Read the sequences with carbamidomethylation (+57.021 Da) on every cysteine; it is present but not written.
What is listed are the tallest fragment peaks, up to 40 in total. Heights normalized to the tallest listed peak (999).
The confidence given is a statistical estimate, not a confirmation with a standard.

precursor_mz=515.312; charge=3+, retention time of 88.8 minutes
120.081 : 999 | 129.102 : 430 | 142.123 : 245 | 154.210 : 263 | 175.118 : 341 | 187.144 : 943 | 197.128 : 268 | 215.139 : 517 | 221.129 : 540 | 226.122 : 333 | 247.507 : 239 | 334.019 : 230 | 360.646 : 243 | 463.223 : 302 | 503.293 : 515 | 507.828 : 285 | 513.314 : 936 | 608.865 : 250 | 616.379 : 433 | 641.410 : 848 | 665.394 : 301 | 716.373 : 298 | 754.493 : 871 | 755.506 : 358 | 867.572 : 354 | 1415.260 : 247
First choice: LTLSDFLIKPIQR (0.99)
Chemical formula: C72H122N18O19
Cleavages seen: 8 of 12
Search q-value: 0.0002
Source protein: Kalirin (KALRN, O60229)
Position in protein: 2050-2062
Observed mass: 1542.914 Da
Annotated peaks:
120.081 → imm F
187.144 → a2
513.314 → y4
754.493 → y6
641.410 → y5
215.139 → b2
867.572 → y7
175.118 → y1
665.394 → y11^2
507.828 → y8^2
197.128 → b2-H2O
608.865 → y10^2

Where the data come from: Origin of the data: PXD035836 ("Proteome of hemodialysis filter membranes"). The specimen is from Homo sapiens. Conditions of this sample: material: hemodialysis membrane eluate; clinical group: end stage renal disease; treatment: hemodialysis; extract: chaotropic buffer elution; time: day 9; method: Orbitrap Exploris 480 with FAIMS. The protease used was trypsin. The experiment used HCD for fragmentation.